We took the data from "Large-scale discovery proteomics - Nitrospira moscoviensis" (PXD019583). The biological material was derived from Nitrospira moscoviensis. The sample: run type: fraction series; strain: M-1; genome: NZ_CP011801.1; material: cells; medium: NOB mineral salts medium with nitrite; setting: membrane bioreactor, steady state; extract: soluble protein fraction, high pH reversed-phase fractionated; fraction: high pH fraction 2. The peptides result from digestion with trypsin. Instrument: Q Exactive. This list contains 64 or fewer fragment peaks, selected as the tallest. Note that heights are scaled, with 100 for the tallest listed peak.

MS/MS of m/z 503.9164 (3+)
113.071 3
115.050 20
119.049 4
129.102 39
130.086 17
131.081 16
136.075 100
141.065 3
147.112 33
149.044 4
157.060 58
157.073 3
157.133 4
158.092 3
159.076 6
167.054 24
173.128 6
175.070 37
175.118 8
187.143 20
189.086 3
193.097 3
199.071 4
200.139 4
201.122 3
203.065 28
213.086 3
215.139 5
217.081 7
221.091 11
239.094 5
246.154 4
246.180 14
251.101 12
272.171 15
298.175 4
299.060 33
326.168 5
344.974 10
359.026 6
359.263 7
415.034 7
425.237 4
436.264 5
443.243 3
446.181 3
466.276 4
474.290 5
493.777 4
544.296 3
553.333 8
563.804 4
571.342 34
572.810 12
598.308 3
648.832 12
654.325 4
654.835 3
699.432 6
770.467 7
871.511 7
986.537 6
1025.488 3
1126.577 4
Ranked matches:
1. SDYGTDTAKPN[Deamidated]LVK, probability 0.99
Modified residues: deamidation on N11 | Chemical formula: C65H104N16O25 | Monoisotopic mass: 1508.7359 Da | Matched intensity: 59% | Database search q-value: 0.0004 | Species: Nitrospira moscoviensis | Residues the ladder does not order: S1-D2
Marked peaks:
- y1, 147.112
- y2, 246.180
- y3, 359.263
- y4, 474.290
- y5, 571.342
- y6, 699.432
- y7, 770.467
- y8, 871.511
- y8^2+, 436.264
- y9, 986.537
- y9^2+, 493.777
- y10^2+, 544.296
- y11^2+, 572.810
- b2, 203.065
- y1-H2O, 129.102
- y1-NH3, 130.086
- y11-H2O^2+, 563.804
- a2, 175.070
- internal GT-CO, 131.081
- internal GT-H2O, 141.065
- internal GT, 159.076
- internal TD-CO, 189.086
- internal YG-CO, 193.097
- internal TD-H2O, 199.071
- internal AK, 200.139
- internal PN[Deamidated], 213.086
- internal TD, 217.081
- internal YG, 221.091
- internal PN[Deamidated]L, 326.168
- internal PN[Deamidated]LV, 425.237
- imm. Y, 136.075